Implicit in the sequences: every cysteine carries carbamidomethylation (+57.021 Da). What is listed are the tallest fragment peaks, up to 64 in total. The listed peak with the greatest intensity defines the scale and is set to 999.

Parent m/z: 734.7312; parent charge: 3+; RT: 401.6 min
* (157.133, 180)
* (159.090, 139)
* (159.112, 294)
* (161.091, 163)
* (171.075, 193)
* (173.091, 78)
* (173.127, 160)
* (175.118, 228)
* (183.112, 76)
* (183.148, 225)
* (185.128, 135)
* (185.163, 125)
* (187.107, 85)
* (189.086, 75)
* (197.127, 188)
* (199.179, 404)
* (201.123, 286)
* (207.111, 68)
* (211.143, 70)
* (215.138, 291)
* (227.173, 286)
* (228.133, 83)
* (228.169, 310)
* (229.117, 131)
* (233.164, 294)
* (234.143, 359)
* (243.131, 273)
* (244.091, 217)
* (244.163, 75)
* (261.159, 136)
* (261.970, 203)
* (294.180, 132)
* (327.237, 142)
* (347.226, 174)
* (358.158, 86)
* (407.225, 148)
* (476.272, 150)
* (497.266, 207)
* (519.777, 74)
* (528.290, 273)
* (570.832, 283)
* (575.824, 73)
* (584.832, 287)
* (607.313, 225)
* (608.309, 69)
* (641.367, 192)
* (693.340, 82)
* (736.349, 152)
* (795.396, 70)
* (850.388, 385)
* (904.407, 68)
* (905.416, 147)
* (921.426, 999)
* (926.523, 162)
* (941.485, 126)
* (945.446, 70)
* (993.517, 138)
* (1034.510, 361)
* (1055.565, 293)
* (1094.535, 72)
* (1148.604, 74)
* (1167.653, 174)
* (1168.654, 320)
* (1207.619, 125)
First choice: VKVNKEDIELIANEMEISK (confidence 99%)
Mods: none | Explained intensity: 64% | Cleavages seen: 13 of 18 | Neutral mass: 2201.172 Da | Stretches of unproven order: V1-K2, N4-D7, S18-K19
Assigned peaks: {"157.133": "int IA-CO", "173.127": "int IS-CO", "183.112": "int IS-H2O", "185.128": "int IA", "199.179": "int LI-CO", "201.123": "int IS", "211.143": "b2-NH3+", "215.138": "int IE-CO", "227.173": "int LI", "228.169": "b2+", "229.117": "int DI", "234.143": "y2+", "243.131": "int IE", "244.091": "int NE", "327.237": "b3+", "347.226": "y3+", "358.158": "int EDI", "407.225": "b7++", "476.272": "y4+", "519.777": "b9-NH3++", "528.290": "b9++", "575.824": "b10-H2O++", "584.832": "b10++", "607.313": "y5+", "641.367": "b11++", "736.349": "y6+", "850.388": "y7+", "904.407": "y8-NH3+", "921.426": "y8+", "926.523": "b8+", "1034.510": "y9+", "1055.565": "b9+", "1168.654": "b10+"}

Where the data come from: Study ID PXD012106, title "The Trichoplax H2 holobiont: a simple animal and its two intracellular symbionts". organism=Trichoplax sp. H2. Metaproteomics of whole Trichoplax H2 animals hosting two intracellular bacterial symbionts. Pooled samples of 10 or 30 individuals were analysed to characterise symbiont physiology. No experimental contrast between conditions is designed. Experimental condition: material: whole animals. enzyme=trypsin. Spectra were recorded on Q Exactive using HCD fragmentation.